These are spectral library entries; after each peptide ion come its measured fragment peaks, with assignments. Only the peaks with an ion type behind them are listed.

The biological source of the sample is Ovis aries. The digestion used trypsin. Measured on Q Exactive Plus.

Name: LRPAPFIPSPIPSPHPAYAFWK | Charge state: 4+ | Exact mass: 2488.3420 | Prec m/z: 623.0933
|mass|relative abundance|label|
|---|---|---|
|1300.645|457|y11|
|1203.603|55|y10|
|1116.563|156|y9|
|1019.504|51|y8|
|882.450|547|y7|
|795.487|402|b7|
|767.492|628|a7|
|682.402|999|b6|
|654.407|522|a6|
|650.826|256|y11^2+|
|641.822|47|y11-H2O^2+|
|558.783|114|y9^2+|
|550.268|57|y9-NH3^2+|
|510.259|52|y8^2+|
|480.261|66|y3|
|438.281|182|b4|
|419.201|102|internal PSPH|
|395.227|87|internal IPSP|
|333.192|129|y2|
|282.145|54|internal PSP|
|270.191|74|b2|
|268.172|104|b5^2+|
|264.134|138|internal PSP-H2O|
|253.165|95|b2-NH3|
|235.119|178|internal PH|
|211.144|120|internal IP|
|207.124|52|internal PH-CO|
|185.092|220|internal PS|
|183.149|355|internal IP-CO|
END
Match confidence: 99%

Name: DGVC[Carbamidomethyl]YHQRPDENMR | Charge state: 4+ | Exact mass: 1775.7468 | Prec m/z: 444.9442
|mass|relative abundance|label|
|---|---|---|
|761.323|410|y6|
|753.321|503|y11^2+|
|673.303|449|y10^2+|
|591.775|999|y9^2+|
|583.262|176|y9-NH3^2+|
|549.244|405|y4|
|523.245|589|y8^2+|
|514.734|172|y8-NH3^2+|
|502.550|268|y11^3+|
|459.216|165|y7^2+|
|420.201|153|y3|
|394.852|282|y9^3+|
|306.160|123|y2|
|301.130|207|internal YH|
|254.161|345|internal RP|
|175.119|361|y1|
|145.061|149|a2|
|136.076|752|immonium Y|
|133.043|292|immonium C(cam)|
END
Match confidence: 99%

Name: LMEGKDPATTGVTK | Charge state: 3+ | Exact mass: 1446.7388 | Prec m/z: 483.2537
|mass|relative abundance|label|
|---|---|---|
|889.462|141|y9|
|774.435|380|y8|
|756.426|67|y8-H2O|
|677.389|54|y7|
|606.347|156|y6|
|593.309|71|y12-H2O^2+|
|505.298|123|y5|
|430.192|108|internal EGKD|
|404.250|128|y4|
|301.151|91|internal GKD|
|248.160|254|y2|
|245.132|83|b2|
|230.150|65|y2-H2O|
|217.137|471|a2|
|147.113|213|y1|
|130.086|182|y1-NH3|
|129.102|999|y1-H2O|
|104.053|115|immonium M|
|102.055|88|immonium E|
END
Match confidence: 99%

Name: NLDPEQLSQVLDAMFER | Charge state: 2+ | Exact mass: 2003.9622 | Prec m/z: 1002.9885
|mass|relative abundance|label|
|---|---|---|
|1777.846|90|y15|
|1662.820|575|y14|
|1565.748|74|y13|
|1548.741|45|y13-NH3|
|1436.719|211|y12|
|1419.704|107|y12-NH3|
|1308.662|457|y11|
|1195.577|999|y10|
|1108.545|250|y9|
|1091.523|90|y9-NH3|
|980.487|314|y8|
|881.418|427|y7|
|810.396|48|b7|
|782.402|45|a7|
|768.334|256|y6|
|697.313|44|b6|
|653.307|662|y5|
|582.270|118|y4|
|470.188|86|internal DPEQ|
|468.247|126|internal PEQL|
|451.229|145|y3|
|355.161|534|internal PEQ|
|343.162|119|b3|
|342.129|83|internal DPE|
|304.161|58|y2|
|228.134|326|b2|
|227.103|209|internal PE|
|213.087|46|internal DP|
|211.108|173|b2-NH3|
|200.139|268|a2|
|199.107|90|internal PE-CO|
|175.119|172|y1|
END
Match confidence: 99%